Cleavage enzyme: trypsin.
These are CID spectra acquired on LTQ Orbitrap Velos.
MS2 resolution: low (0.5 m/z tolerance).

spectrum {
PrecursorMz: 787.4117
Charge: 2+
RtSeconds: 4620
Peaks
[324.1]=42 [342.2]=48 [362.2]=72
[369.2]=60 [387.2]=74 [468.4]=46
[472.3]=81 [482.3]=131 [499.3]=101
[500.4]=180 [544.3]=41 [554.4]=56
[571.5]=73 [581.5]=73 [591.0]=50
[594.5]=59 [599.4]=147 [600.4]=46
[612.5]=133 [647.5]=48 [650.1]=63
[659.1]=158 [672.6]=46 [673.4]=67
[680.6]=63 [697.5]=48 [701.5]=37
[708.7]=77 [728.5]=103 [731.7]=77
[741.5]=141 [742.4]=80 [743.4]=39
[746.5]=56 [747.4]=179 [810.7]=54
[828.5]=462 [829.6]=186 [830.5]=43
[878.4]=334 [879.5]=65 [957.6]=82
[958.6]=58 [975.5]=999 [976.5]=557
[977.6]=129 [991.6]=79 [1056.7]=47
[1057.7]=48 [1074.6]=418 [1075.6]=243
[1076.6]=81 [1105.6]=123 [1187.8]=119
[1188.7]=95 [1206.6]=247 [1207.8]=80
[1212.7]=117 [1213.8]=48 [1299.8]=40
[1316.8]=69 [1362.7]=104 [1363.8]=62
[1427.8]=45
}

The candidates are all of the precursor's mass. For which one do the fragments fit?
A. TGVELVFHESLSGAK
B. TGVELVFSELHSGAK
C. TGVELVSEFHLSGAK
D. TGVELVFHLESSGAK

B, namely TGVELVFSELHSGAK. How many b and y ions match? 17 for A, 20 for B, 16 for C and 17 for D.

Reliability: 0.99
Peak labels:
975.5,y9
976.5,y9 M+1
828.5,y8
1074.6,y10
829.6,y8 M+1
500.4,b5
659.1,y12++
599.4,b6
741.5,y7
612.5,y6
482.3,b5-H2O or y5-NH3
1187.8,y11
1212.7,b11
728.5,b7-H2O
499.3,y5
1188.7,y11 M+1
957.6,y9-H2O
472.3,a5
742.4,y7 M+1
387.2,b4
571.5,a6
581.5,b6-H2O
362.2,y4
1316.8,y12
369.2,b4-H2O
746.5,b7
1213.8,b11 M+1
1056.7,y10-H2O
600.4,b6 M+1
1427.8,b14